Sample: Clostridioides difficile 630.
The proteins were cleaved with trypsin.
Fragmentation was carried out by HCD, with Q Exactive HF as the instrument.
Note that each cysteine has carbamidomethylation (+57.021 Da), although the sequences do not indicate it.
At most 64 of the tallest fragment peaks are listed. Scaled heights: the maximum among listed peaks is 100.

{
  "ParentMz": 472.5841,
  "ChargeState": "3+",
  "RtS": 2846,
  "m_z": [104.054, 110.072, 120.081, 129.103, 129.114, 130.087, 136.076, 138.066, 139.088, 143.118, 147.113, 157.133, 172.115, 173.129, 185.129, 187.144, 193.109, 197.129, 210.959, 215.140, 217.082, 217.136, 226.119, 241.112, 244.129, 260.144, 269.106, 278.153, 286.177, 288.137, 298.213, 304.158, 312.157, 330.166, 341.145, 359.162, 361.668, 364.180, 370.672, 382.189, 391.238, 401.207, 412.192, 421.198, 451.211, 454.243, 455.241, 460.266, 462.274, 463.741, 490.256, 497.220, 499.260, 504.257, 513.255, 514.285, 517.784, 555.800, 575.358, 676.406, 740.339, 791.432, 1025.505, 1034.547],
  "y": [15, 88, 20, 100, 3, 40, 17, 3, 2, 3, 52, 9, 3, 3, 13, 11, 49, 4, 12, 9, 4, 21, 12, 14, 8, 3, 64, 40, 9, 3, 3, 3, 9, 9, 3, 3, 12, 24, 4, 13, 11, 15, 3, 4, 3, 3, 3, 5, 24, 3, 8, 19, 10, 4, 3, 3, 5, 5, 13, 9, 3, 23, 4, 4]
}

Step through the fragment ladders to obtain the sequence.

The 3+ precursor at m/z 472.5841 corresponds to a neutral mass of 1414.730 Da.

y-ion ladder, read starting at the C-terminus, from H2O plus a proton (19.018):
y1 147.113: +128.095 = K
y2 278.153: +131.040 = M
y3 391.238: +113.085 = L/I
y4 462.274: +71.036 = A
y5 575.358: +113.084 = L/I
y6 676.406: +101.048 = T
y7 791.432: +115.026 = D
y9 1034.547: +243.115 = perhaps D + K, or G + W, or R + S (order unknown)
Delta mass, final y ion to intact peptide (MH+): 381.19 = a gap of unknown composition

Beginning at a proton (1.007), read the b ions from the N-terminus:
b2 269.106: +268.099 = perhaps H + M (order unknown)
b3 382.189: +113.083 = L/I
b4 497.220: +115.031 = maybe D
b6 740.339: +243.119 = perhaps D + K, or G + W, or R + S (order unknown)
b? 1025.505: +285.166 = perhaps V + W (order unknown)
Remaining mass between the last b ion and MH+ - H2O: 372.22 = a gap of unknown composition

From b 497.220, y 791.432 and the neutral mass: 128.09 = K

Combined: {268.099}L{115.031}KDTLALMK. These steps give only the mass of each gap. Leu and Ile weigh the same, so both are written L.

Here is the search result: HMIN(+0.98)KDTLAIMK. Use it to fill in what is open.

268.099: HM, 268.099 by calculation
115.031: N(+0.98), 115.027 by calculation
Whole peptide: calculated 1414.731 Da, measured 1414.730.

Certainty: high, 99%
Assignments: 129.103: y(1)-H2O | 110.072: Imm-H | 269.106: b(2) | 147.113: y(1) | 130.087: y(1)-NH3 | 278.153: y(2) | 364.180: b(3)-H2O | 462.274: y(4) | 791.432: y(7) | 497.220: b(4) | 104.054: Imm-M | 241.112: a(2) | 382.189: b(3) | 185.129: int(LA) | 575.358: y(5) | 361.668: b(6)-H2O++ | 391.238: y(3) | 187.144: int(TL-CO) | 330.166: int(DTL) | 676.406: y(6) | 312.157: int(DTL-H2O) | 286.177: int(TLA) | 157.133: int(LA-CO) | 215.140: int(TL) | 244.129: int(N(+0.98)K) | 460.266: y(8)++ | 517.784: y(9)++ | 1034.547: y(9) | 217.082: int(DT) | 1025.505: b(9) | 504.257: b(9)-H2O++ | 197.129: int(TL-H2O) | 370.672: b(6)++ | 421.198: b(7)++ | 260.144: y(2)-H2O | 304.158: b(5)-H2O++ | 298.213: int(LAI) | 513.255: b(9)++ | 740.339: b(6) | 412.192: b(7)-H2O++